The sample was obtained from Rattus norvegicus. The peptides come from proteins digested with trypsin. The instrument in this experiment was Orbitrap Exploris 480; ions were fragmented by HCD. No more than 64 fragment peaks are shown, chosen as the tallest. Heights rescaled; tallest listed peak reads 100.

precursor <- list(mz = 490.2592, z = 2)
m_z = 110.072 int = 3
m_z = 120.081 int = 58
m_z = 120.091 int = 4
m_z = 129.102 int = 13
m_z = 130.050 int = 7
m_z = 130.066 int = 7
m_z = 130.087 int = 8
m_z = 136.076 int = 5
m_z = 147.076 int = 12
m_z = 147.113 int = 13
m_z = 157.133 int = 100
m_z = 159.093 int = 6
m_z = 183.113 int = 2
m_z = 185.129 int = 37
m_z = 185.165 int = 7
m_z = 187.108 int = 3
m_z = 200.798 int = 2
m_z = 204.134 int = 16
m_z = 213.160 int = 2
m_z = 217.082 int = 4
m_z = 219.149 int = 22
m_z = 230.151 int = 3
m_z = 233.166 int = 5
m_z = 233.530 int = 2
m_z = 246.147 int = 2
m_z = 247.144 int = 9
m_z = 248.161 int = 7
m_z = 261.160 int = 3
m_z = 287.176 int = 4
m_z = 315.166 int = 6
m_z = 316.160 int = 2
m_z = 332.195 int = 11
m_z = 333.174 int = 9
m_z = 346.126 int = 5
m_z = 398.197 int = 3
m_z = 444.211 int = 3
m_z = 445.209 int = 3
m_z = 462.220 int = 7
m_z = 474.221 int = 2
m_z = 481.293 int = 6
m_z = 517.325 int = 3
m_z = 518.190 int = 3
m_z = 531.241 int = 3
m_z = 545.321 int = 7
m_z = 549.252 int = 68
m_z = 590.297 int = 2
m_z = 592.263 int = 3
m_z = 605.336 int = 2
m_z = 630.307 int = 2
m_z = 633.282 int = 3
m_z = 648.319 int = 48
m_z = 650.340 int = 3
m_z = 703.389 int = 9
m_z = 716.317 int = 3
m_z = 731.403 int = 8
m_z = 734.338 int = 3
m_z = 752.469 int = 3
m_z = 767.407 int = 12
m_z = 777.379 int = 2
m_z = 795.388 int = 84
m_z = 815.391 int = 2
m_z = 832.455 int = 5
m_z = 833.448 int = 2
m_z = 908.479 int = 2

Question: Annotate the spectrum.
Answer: 147.113 [y1 +K], 204.134 [y2 +G], 333.174 [y3 +E], 462.220 [y4 +E], 549.252 [y5 +S], 648.319 [y6 +V], 795.388 [y7 +F], 398.197 [y7^2+], 908.479 [y8 +L], 185.129 [b2 +AL], 332.195 [b3 +F], 129.102 [y1-H2O], 130.087 [y1-NH3], 187.108 [y2-NH3], 315.166 [y3-H2O], 444.211 [y4-H2O], 531.241 [y5-H2O], 630.307 [y6-H2O], 777.379 [y7-H2O], 815.391 [b8-H2O], 157.133 [a2], 217.082 [internal SE], 219.149 [internal FV-CO], 233.166 [internal LF-CO], 247.144 [internal FV], 261.160 [internal LF], 346.126 [internal SEE], 120.081 [imm F]

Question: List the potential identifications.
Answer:
#1 ALFVSEEGK, 99%

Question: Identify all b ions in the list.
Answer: b2 and b3.

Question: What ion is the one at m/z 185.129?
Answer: mz=185.129; ion=b2; description=the first 2 residues (AL), charge 1+